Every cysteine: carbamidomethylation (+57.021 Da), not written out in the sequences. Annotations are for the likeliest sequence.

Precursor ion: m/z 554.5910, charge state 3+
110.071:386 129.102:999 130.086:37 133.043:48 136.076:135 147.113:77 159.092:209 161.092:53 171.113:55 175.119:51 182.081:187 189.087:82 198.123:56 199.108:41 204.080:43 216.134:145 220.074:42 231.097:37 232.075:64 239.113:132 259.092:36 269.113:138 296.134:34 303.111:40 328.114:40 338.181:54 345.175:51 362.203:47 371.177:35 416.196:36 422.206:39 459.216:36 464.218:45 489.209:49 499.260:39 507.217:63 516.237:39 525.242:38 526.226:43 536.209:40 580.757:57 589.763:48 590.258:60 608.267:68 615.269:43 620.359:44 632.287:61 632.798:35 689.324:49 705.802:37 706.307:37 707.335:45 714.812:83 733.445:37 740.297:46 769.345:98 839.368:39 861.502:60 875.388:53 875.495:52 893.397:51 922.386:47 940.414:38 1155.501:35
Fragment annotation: 110.071 immonium H, 159.092 immonium W, 182.081 y1, 216.134 b2, 269.113 y2, 136.076 immonium Y, 239.113 internal-TH, 769.345 b7, 714.812 y12-H2O^2, 189.087 internal-TS, 608.267 y5, 507.217 y4, 632.287 b6, 590.258 y5-H2O, 198.123 b2-H2O, 338.181 internal-VTH, 161.092 internal-TS-CO, 345.175 b3, 489.209 y4-H2O, 689.324 y6-H2O, 707.335 y6, 199.108 b2-NH3, 231.097 internal-EE-CO, 259.092 internal-EE, 296.134 internal-SAH
Best hit: SKEESAHWVTHTSY (99%)
Modifications: none
Chemical formula: C73H104N20O25
Calculated monoisotopic mass: 1660.7481 Da
Precursor mass error: +1.8 ppm
Explained intensity: 47%
Backbone bonds with an ion: 9 of 13
Species: Homo sapiens

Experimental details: The specimen is from Homo sapiens. Recorded for this sample: clinical group: histologically normal; time: adult; material: ovary; extract: basic reversed-phase peptide fractionation; method: basic reversed-phase fractionation, LTQ Orbitrap Elite; fraction: 01. MS2 fragmentation method: HCD.